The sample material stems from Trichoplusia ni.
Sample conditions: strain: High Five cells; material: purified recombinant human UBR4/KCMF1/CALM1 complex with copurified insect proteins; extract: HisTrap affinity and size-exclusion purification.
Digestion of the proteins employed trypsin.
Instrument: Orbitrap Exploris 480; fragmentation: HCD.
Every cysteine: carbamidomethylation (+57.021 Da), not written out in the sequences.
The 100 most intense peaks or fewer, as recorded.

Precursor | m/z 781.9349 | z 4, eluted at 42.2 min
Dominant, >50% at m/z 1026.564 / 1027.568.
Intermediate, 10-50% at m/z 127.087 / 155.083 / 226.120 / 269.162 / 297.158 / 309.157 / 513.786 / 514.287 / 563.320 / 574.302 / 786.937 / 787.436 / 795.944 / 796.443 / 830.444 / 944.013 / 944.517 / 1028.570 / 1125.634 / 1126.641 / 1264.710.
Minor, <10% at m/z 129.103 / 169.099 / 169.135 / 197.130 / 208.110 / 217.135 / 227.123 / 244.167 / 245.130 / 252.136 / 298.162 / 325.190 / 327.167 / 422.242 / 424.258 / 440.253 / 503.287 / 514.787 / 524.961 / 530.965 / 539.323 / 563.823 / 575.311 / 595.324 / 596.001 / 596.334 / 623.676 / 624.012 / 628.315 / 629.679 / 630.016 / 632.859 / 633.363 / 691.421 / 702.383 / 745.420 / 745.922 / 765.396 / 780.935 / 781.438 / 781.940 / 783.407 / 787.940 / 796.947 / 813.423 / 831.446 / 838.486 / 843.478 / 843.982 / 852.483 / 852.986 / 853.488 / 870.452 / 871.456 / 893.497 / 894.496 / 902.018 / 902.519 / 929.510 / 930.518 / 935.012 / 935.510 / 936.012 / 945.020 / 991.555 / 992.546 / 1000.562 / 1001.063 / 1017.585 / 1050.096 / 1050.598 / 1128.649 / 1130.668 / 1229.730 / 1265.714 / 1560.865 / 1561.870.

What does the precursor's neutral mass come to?
(m/z − 1.00728) × 4 = 3123.710 Da.

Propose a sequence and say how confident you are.
GPAAPFSGGKPPTKPAVPQTIVPVQQAASTPK, probability 99%

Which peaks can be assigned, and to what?
127.087	a2
129.103	y1-18
155.083	b2
169.099	internal PA
169.135	internal VP-28
197.130	internal VP
208.110	b3-18
217.135	internal PF-28
226.120	b3
227.123	b3 13C
244.167	y2
245.130	internal PF
269.162	a4
297.158	b4
298.162	b4 13C
309.157	internal PQT-18
325.190	internal VPQ
327.167	internal PQT
424.258	internal KPPT
440.253	internal PQTI
503.287	y5
513.786	y10^2+
514.287	y10^2+ 13C
514.787	y10^2+ 13C2
539.323	internal PQTIV
563.320	y11^2+
563.823	y11^2+ 13C
574.302	b13-18^2+
595.324	internal PVQQAA
596.001	b19^3+
596.334	b19^3+ 13C
628.315	b7
629.679	b20^3+
630.016	b20^3+ 13C
702.383	y7
781.940	precursor^4+
813.423	y8-17
830.444	y8
831.446	y8 13C
870.452	b10
871.456	b10 13C
893.497	b19^2+
929.510	y9
930.518	y9 13C
935.012	b20-18^2+
935.510	b20-18^2+ 13C
936.012	b20-18^2+ 13C2
944.013	b20^2+
944.517	b20^2+ 13C
945.020	b20^2+ 13C2
991.555	b21-18^2+
1000.562	b21^2+
1001.063	b21^2+ 13C
1026.564	y10
1027.568	y10 13C
1028.570	y10 13C2
1050.096	b22^2+
1050.598	b22^2+ 13C
1125.634	y11
1126.641	y11 13C
1560.865	b17
1561.870	b17 13C

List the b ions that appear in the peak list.
b2, b3, b4, b7, b10, b17, b19, b20, b21 and b22.

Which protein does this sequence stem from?
ubiquitinyl hydrolase 1 (LOC113501340, A0A7E5WC24), residues 439 to 470.

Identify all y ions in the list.
y2, y5, y7, y8, y9, y10 and y11.